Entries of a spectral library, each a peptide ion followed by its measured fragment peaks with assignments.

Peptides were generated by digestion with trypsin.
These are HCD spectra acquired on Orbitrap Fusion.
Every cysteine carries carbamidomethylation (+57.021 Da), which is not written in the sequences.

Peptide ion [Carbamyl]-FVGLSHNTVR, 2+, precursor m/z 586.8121
120.081/59 = Imm-F
126.055/40
129.102/37
130.086/16
136.076/57
143.118/16
144.890/8
147.113/25
155.081/10
157.134/11
163.087/47 = a1
171.149/18
173.128/23
173.389/21
175.119/56 = y1
179.585/10
182.081/9
185.165/16
187.143/10
189.514/9
191.081/69 = b1
200.139/10
201.123/27
204.086/16
209.103/18
214.118/9
215.139/26
219.149/27
228.135/12
229.118/22
229.413/10
235.108/10
243.133/12
244.166/20
247.144/11
249.159/14
260.196/13
290.150/22 = b2
304.167/11
315.358/10
343.199/11
347.171/50 = b3
357.187/16 = y6 2+
371.193/10
379.135/10
399.605/10
401.124/10
401.271/9
413.729/13 = y7 2+
414.233/14
416.262/9
418.195/11
433.607/9
442.240/58 = y8 2+
456.282/10
456.747/11
471.555/9
489.278/27 = y4
491.775/46 = y9 2+
506.713/9
507.225/8
516.890/10
527.584/12
528.316/11
532.705/12
565.310/59
565.945/9
578.299/28 = precursor-NH3 2+
583.766/19
611.650/9
611.847/12
626.338/38 = y5
633.691/11
676.324/9
682.538/9
690.828/9
705.837/9
713.369/85 = y6
719.752/10
727.450/10
740.657/9
750.344/11
754.387/16
799.094/11
807.374/11
818.491/9
822.396/11
826.449/19 = y7
841.435/12
864.907/11
883.472/100 = y8
932.466/9
935.443/11
937.502/9
967.499/32
968.505/46
982.540/17 = y9
1000.480/10
1007.735/9
1118.191/9
Reliability: high